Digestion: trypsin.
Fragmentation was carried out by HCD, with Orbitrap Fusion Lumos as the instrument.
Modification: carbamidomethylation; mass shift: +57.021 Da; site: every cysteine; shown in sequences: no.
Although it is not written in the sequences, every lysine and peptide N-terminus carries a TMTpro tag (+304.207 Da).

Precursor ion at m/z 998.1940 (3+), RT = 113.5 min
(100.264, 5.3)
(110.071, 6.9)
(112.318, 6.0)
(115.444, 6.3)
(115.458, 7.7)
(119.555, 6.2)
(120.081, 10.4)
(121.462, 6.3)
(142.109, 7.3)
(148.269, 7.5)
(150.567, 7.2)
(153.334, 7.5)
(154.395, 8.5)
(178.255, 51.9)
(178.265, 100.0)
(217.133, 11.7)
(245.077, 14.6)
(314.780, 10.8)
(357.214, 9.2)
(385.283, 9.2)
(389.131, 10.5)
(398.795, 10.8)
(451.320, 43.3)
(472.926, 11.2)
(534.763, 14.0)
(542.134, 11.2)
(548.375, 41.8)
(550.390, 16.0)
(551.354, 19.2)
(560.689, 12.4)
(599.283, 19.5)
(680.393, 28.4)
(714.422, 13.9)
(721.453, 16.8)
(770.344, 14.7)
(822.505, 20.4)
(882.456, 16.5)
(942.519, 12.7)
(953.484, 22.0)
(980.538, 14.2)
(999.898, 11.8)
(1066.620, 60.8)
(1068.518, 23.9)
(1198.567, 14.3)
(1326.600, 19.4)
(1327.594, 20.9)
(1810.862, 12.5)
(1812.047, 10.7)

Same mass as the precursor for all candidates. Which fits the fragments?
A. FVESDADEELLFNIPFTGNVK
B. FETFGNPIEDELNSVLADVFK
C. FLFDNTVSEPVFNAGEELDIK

Select A (FVESDADEELLFNIPFTGNVK). The counts of b and y ions that match are 11 for A, 2 for B and 1 for C.

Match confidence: probable, 90%
Identified fragments:
mz,ion
1066.620,y7
451.320,y1
680.393,b3
1068.518,b7
953.484,b6
1327.594,b9 isotope
822.505,y5
1326.600,b9
551.354,b2
721.453,y4
882.456,b5
550.390,y2
389.131,internal-SDAD
120.081,imm F